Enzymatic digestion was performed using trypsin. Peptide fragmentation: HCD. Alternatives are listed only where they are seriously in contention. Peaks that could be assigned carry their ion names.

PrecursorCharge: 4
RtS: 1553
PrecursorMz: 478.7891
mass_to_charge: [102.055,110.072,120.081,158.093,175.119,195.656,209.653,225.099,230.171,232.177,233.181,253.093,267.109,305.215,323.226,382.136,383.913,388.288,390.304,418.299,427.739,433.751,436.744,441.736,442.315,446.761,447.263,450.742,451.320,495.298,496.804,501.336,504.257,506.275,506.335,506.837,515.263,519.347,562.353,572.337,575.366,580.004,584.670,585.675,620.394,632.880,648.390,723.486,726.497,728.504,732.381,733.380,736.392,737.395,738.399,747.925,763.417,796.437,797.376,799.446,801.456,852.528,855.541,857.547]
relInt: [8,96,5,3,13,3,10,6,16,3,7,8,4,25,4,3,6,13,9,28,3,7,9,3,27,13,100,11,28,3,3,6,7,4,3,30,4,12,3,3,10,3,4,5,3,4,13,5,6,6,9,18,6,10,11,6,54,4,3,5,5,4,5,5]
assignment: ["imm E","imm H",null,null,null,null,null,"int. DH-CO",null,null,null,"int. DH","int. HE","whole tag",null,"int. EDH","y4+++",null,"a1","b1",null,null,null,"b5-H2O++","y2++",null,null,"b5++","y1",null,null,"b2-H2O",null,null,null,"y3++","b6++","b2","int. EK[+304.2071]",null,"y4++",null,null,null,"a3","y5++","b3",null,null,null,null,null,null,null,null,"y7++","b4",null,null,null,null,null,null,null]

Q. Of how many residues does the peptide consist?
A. Residues: 8.

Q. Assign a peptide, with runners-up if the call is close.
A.
- [+304.2071]-ITEDHEK[+304.2071]K[+304.2071] (99%)

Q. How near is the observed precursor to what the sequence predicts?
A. The expected m/z is 478.7885, making the error +1.3 ppm.

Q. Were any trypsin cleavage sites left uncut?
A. 1: after K7.

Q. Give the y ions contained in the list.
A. y1, y2, y3, y4, y5 and y7.